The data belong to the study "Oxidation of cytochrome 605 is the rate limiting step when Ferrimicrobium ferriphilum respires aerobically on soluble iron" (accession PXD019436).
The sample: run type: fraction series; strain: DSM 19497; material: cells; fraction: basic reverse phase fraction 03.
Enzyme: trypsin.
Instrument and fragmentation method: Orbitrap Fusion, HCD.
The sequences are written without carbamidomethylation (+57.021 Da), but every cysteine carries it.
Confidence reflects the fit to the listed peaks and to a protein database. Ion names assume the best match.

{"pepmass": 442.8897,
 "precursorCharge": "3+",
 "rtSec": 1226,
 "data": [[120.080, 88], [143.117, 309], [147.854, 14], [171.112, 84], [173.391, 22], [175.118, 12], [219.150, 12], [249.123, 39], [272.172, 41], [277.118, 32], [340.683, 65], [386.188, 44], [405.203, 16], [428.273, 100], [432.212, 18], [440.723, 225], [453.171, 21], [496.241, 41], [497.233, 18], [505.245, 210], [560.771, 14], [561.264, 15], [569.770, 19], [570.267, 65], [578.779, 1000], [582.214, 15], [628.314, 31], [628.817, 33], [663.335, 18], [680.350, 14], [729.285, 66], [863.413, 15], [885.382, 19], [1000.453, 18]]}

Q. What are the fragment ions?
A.
| m/z | ion |
|---|---|
| 175.118 | y1 +R |
| 272.172 | y2 +P |
| 428.273 | y3 +R |
| 340.683 | y5++ +HD |
| 405.203 | y6++ +E |
| 440.723 | y7++ +A |
| 505.245 | y8++ +E |
| 578.779 | y9++ +F |
| 386.188 | y9+++ |
| 628.314 | y10++ +V |
| 171.112 | b2 +AV |
| 663.335 | y5-NH3 |
| 863.413 | y7-NH3 |
| 432.212 | y7-NH3++ |
| 496.241 | y8-H2O++ |
| 569.770 | y9-H2O++ |
| 570.267 | y9-NH3++ |
| 143.117 | a2 |
| 249.123 | int FE-CO |
| 277.118 | int FE |
| 453.171 | int AEHD |
| 120.080 | immonium F |
| 628.817 | y10++ 13C |

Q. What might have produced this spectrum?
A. AVFEAEHDRPR
Confidence: confident